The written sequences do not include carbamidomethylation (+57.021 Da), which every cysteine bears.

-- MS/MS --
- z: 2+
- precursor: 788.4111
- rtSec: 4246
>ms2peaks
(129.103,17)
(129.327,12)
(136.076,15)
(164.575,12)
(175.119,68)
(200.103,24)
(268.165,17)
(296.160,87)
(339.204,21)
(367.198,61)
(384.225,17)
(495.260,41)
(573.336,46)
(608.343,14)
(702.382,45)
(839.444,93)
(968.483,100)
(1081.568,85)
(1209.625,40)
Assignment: (-17.03)-QALAQLEHEGLVER (near certain, 99%)
Elemental formula: C68H110N20O23 | Precursor mass error: +1.5 ppm | Backbone bonds with an ion: 8 of 13 | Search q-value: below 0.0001 | Precursor neutral mass: 1574.808 Da | Residues the ladder does not order: Q1-L3, G10-E13
Identified fragments: 968.48: y8 | 839.44: y7 | 296.16: b3 | 1081.57: y9 | 175.12: y1 | 367.20: b4 | 573.34: y5 | 702.38: y6 | 495.26: b5 | 1209.63: y10 | 200.10: int AQ | 339.20: a4 | 384.23: int ALAQ | 268.17: a3 | 608.34: b6

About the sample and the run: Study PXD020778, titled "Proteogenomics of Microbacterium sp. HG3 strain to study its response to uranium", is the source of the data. The biological material was derived from Microbacterium sp. Experimental condition: strain: HG3. Digestion: trypsin. Spectra were acquired on Q Exactive HF.